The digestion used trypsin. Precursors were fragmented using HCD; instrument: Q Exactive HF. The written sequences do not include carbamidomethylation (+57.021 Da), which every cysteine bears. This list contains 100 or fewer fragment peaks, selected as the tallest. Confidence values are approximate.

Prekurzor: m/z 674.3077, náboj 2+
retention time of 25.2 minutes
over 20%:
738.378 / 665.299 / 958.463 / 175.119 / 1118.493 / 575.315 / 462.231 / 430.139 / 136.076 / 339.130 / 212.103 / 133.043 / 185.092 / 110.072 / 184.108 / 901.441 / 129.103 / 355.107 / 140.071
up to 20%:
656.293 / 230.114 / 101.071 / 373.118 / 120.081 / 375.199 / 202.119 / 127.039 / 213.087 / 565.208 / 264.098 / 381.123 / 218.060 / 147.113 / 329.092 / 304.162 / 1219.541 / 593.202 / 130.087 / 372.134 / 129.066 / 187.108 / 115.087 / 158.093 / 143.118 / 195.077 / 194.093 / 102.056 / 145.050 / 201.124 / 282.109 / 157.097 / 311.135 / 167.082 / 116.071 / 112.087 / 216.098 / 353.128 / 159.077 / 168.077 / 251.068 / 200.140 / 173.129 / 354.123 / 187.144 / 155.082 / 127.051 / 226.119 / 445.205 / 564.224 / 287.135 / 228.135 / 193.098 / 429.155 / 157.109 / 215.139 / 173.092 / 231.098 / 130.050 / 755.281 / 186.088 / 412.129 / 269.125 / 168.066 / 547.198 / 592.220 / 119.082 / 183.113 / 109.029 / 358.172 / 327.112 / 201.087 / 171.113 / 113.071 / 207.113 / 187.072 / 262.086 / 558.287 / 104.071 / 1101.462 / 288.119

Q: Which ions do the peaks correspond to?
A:
| m/z | ion |
|---|---|
| 175.119 | y1 |
| 304.162 | y2 |
| 375.199 | y3 |
| 462.231 | y4 |
| 575.315 | y5 |
| 738.378 | y6 |
| 901.441 | y7 |
| 958.463 | y8 |
| 1118.493 | y9 |
| 1219.541 | y10 |
| 230.114 | b2 |
| 157.109 | y1-H2O |
| 158.093 | y1-NH3 |
| 287.135 | y2-NH3 |
| 358.172 | y3-NH3 |
| 445.205 | y4-NH3 |
| 558.287 | y5-NH3 |
| 1101.462 | y9-NH3 |
| 212.103 | b2-H2O |
| 213.087 | b2-NH3 |
| 372.134 | b3-H2O |
| 373.118 | b3-NH3 |
| 429.155 | b4-H2O |
| 430.139 | b4-NH3 |
| 592.220 | b5-H2O |
| 593.202 | b5-NH3 |
| 755.281 | b6-H2O |
| 101.071 | a1 |
| 202.119 | a2 |
| 665.299 | precursor-H2O++ |
| 159.077 | internal SA |
| 173.092 | internal AE-CO |
| 173.129 | internal LS-CO |
| 183.113 | internal LS-H2O |
| 201.087 | internal AE |
| 201.124 | internal LS |
| 218.060 | internal CG |
| 262.086 | internal TC |
| 288.119 | internal SAE |
| 381.123 | internal CGY |
| 102.056 | immonium E |
| 112.087 | immonium R-NH3 |
| 133.043 | immonium C(cam) |
| 136.076 | immonium Y |

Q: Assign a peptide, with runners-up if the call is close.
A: QTCGYYLSAER
Match confidence: 99%

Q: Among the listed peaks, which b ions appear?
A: b2.

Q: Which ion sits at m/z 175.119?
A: At m/z 175.119 the ion is y1, which denotes the last residue (R), charge 1+.

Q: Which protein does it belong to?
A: Trypsin/alpha-amylase inhibitor CMX2 (Q43691, Triticum aestivum), residues 50 to 60 (shared; other genes: 5).

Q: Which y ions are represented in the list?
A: y1, y2, y3, y4, y5, y6, y7, y8, y9 and y10.